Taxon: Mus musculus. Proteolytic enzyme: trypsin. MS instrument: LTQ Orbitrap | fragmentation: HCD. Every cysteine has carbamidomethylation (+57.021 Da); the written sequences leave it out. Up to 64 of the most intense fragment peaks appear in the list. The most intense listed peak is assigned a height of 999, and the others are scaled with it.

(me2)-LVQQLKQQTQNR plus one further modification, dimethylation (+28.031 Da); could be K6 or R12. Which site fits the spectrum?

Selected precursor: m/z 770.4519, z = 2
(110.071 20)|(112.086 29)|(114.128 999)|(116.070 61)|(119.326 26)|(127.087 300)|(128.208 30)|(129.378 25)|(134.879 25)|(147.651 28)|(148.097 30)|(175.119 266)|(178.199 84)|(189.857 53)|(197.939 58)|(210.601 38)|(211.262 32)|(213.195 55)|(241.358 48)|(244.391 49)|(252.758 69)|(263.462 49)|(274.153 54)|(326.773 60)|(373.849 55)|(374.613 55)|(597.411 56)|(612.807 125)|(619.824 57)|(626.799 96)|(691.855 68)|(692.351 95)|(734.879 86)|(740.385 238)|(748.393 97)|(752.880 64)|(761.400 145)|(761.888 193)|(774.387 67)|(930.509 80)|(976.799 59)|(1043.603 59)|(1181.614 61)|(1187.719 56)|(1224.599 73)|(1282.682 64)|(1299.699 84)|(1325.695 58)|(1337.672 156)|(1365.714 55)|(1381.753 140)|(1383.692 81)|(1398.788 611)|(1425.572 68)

The site that agrees with y1 at 175.119 and y6 at 774.387 is K6 and not R12. The peptide is (me2)-LVQQLK(me2)QQTQNR; the site is K6.

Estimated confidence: high
Ions assigned: 175.119 [y1]; 774.387 [y6]; 930.509 [y7]; 1043.603 [y8]; 1299.699 [y10]; 1398.788 [y11]; 1282.682 [y10-NH3]; 1381.753 [y11-NH3]; 114.128 [a1]; 213.195 [a2]; 112.086 [R-NH3 immonium]